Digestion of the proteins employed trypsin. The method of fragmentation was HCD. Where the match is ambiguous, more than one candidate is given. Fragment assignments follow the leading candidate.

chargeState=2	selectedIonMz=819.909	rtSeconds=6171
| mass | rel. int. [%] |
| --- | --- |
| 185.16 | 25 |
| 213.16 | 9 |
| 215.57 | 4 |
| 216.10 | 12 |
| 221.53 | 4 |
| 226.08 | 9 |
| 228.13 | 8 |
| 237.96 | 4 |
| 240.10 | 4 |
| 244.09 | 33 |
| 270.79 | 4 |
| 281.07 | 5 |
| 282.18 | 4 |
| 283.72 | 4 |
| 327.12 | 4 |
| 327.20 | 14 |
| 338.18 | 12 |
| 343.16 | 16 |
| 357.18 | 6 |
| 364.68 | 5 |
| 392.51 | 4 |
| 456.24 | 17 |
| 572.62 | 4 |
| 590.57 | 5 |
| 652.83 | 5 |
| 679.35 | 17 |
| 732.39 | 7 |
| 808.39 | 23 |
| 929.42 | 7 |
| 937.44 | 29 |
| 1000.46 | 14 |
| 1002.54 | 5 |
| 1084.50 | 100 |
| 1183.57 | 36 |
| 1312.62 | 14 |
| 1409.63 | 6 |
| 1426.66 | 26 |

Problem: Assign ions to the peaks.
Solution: 338.18 = y2 +YR; 679.35 = y5 +NQV; 808.39 = y6 +E; 937.44 = y7 +E; 1084.50 = y8 +F; 1183.57 = y9 +V; 1312.62 = y10 +E; 1426.66 = y11 +N; 213.16 = b2 +VI; 327.20 = b3 +N; 456.24 = b4 +E; 1409.63 = y11-NH3; 185.16 = a2; 216.10 = internal NE-CO; 226.08 = internal NE-H2O; 228.13 = internal IN; 244.09 = internal NE; 343.16 = internal NEV; 357.18 = internal INE

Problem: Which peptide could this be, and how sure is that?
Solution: VINEVFEENQVYR (prob. 99%)

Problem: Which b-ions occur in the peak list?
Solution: b2, b3 and b4.